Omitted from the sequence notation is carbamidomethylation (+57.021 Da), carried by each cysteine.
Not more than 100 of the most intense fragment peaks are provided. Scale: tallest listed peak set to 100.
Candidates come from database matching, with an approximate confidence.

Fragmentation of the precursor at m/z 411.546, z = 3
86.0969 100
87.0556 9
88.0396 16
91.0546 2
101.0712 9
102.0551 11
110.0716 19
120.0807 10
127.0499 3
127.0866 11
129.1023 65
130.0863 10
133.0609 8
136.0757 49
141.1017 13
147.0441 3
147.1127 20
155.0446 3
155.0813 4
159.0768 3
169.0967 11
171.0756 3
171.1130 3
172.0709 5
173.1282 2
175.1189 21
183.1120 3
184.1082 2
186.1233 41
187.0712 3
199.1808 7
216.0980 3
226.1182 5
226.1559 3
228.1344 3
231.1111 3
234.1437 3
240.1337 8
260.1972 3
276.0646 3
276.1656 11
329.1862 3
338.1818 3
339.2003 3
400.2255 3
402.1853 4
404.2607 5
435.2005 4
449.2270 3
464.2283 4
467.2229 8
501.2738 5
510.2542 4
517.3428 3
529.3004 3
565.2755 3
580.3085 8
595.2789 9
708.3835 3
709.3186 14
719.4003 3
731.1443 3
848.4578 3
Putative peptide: NVGNESDIKTR
ID confidence: very high, 99%
Other contenders: none
Chemical formula: C49H85N17O20 | Explained intensity: 37% | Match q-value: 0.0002 | Species: Homo sapiens | Neutral mass: 1231.616 Da | Order taken from the database: N1-V2, G3-N4, S6-D7
Peak assignments: imm L/I at 86.0969, a(1) at 87.0556, imm D at 88.0396, imm E at 102.0551, y(1) at 175.1189, a(2) at 186.1233, y(2) at 276.1656, y(3) at 404.2607, y(9)^2+ at 510.2542, y(4) at 517.3428, y(6) at 719.4003, y(7) at 848.4578

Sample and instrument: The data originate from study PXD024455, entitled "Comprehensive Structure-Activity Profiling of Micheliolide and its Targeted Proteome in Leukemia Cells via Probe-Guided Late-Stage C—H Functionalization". The biological material was derived from Homo sapiens. Proteins were proteolysed with trypsin. Spectra from Q Exactive Plus, fragmentation method HCD.